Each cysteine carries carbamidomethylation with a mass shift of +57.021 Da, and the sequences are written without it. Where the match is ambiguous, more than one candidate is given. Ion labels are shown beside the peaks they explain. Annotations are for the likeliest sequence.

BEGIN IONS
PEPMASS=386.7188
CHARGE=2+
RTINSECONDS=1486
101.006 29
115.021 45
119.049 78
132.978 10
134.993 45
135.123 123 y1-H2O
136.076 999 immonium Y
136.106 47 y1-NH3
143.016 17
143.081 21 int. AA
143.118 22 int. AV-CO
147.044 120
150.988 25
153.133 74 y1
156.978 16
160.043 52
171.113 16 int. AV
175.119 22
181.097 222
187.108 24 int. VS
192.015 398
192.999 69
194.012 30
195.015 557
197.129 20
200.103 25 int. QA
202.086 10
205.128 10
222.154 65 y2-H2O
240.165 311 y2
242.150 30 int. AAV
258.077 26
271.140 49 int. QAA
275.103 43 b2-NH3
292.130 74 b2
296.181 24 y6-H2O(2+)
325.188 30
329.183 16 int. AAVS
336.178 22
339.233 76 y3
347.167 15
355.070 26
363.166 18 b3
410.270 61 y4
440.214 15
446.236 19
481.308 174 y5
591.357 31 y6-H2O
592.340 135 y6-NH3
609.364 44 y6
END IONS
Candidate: YQAAVSK[Label:13C(6)] - 0.99
Intensity explained: 56%; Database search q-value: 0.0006; Source protein: LIM domain and actin-binding protein 1 (Lima1, Q9ERG0); Organism: Mus musculus; Measured neutral mass: 771.423 Da; Order not fixed by the main ion series: none

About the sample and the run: The sample derives from Mus musculus. Experimental condition: material: embryonic stem cells; silac mix: Tet1 FLAG IP (light) vs empty vector IP (heavy). Digested with trypsin. Note that the data were acquired on LTQ Orbitrap Velos with HCD fragmentation.